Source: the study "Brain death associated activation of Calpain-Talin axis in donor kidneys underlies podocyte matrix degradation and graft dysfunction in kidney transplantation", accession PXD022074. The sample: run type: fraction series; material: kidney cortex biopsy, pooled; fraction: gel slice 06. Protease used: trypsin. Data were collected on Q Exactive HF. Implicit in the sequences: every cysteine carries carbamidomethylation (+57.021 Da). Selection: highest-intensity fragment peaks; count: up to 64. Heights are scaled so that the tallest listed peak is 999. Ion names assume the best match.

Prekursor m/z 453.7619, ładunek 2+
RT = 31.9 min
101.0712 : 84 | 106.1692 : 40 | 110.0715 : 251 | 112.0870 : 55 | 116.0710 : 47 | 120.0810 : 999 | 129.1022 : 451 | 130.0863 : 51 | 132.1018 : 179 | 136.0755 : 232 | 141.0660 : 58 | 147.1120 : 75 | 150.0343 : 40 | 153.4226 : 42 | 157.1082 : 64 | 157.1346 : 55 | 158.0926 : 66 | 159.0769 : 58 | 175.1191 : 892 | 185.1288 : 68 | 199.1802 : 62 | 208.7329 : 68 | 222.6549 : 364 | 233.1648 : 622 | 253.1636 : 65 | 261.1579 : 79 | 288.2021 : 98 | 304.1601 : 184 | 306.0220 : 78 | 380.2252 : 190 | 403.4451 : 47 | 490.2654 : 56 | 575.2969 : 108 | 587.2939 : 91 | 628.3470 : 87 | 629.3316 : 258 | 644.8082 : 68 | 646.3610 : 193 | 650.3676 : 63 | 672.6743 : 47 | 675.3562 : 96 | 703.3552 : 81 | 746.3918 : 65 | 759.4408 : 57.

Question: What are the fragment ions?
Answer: y1 +K 147.1120; y7 759.4408; y7(2+) 380.2252; b2 +FL 261.1579; b5 +SAA 490.2654; b6 +R 646.3610; y1-18 129.1022; y1-17 130.0863; b6-18 628.3470; b6-17 629.3316; a2 233.1648; Imm-R-17 112.0870; Imm-F 120.0810

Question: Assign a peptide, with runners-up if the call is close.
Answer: FLSAARNK (prob. 98%)

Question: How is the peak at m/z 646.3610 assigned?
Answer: The peak at m/z 646.3610 is the ion b6, which here means the first 6 residues (FLSAAR), charge 1+.